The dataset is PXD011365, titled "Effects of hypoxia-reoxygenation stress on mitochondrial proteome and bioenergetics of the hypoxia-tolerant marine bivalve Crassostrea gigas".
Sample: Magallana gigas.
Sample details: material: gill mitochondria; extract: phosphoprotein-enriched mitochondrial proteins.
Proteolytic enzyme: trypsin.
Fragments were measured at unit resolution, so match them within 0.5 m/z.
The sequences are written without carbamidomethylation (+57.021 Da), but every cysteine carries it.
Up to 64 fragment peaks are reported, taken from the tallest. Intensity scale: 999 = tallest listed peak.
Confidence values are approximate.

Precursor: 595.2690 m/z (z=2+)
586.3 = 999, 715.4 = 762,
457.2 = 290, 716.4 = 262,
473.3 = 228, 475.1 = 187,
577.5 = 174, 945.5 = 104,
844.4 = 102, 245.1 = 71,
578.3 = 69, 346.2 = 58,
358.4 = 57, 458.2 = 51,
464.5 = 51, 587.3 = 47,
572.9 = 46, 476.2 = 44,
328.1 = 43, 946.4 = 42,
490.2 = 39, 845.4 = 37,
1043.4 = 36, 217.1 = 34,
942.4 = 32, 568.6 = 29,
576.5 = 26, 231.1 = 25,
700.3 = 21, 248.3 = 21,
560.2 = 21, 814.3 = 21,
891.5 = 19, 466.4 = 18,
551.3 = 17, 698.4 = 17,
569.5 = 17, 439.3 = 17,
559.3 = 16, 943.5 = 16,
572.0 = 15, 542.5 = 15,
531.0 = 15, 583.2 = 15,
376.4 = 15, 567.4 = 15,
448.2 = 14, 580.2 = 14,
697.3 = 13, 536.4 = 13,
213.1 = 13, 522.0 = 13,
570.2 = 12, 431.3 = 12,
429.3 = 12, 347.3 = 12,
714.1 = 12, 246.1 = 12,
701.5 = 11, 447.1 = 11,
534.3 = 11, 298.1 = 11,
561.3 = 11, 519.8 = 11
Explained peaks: 248.3 -> y2 +TK, 490.2 -> y4 +NQ, 715.4 -> y6 +PQ, 844.4 -> y7 +E, 945.5 -> y8 +T, 245.1 -> b2 +DE, 346.2 -> b3 +T, 475.1 -> b4 +E, 700.3 -> b6 +PQ, 814.3 -> b7 +N, 942.4 -> b8 +Q, 1043.4 -> b9 +T, 231.1 -> y2-17, 328.1 -> b3-18, 457.2 -> b4-18, 217.1 -> a2, 473.3 -> y8(2+) or y4-17, 586.3 -> prec-18(2+), 476.2 -> b4 13C, 701.5 -> b6 13C, 716.4 -> y6 13C, 845.4 -> y7 13C, 943.5 -> b8 13C, 946.4 -> y8 13C
Candidate: DETEPQNQTK - 99%
Modifications: none; Chemical formula: C47H76N14O22; Calculated mass: 1188.5259 Da; Mass error: -2.0 ppm; Intensity explained: 78%; Cleavages seen: 7 of 9; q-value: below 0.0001; Stretches of unproven order: D1-E2, P5-Q6